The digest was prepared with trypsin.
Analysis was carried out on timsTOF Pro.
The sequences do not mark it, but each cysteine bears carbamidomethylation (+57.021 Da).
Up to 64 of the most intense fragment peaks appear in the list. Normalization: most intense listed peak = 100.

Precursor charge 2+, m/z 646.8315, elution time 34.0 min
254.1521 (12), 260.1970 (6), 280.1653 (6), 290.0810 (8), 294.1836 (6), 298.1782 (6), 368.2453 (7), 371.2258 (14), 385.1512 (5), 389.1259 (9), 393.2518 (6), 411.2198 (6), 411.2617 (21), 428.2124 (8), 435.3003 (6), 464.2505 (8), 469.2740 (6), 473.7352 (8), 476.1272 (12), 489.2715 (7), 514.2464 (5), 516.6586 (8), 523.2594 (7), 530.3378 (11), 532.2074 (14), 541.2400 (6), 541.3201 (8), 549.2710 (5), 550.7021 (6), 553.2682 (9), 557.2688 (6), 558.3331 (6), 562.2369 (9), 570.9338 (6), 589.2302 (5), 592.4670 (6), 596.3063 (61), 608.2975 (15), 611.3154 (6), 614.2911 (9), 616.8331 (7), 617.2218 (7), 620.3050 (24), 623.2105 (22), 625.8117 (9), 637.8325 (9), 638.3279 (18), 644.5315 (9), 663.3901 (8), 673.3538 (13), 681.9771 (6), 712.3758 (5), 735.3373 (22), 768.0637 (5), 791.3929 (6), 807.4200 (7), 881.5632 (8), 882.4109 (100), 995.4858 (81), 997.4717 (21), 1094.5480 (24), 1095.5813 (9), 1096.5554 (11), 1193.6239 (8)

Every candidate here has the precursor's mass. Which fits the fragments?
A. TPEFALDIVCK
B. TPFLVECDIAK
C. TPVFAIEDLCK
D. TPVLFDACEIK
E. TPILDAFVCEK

D = TPVLFDACEIK. Per candidate, the matched b and y ions number 2 for A, 4 for B, 4 for C, 12 for D and 2 for E.

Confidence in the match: 99%
Fragment assignments: y7 882.4109 | y8 995.4858 | y10^2 596.3063 | y9 1094.5480 | y5 620.3050 | y6 735.3373 | b4 411.2617 | parent-NH3^2 638.3279 | y3-H2O 371.2258 | b6 673.3538 | a5 530.3378 | parent-H2O^2 637.8325 | internal-CE 290.0810 | b3 298.1782 | b3-H2O 280.1653 | y2 260.1970 | b4-H2O 393.2518 | b5 558.3331 | y4 549.2710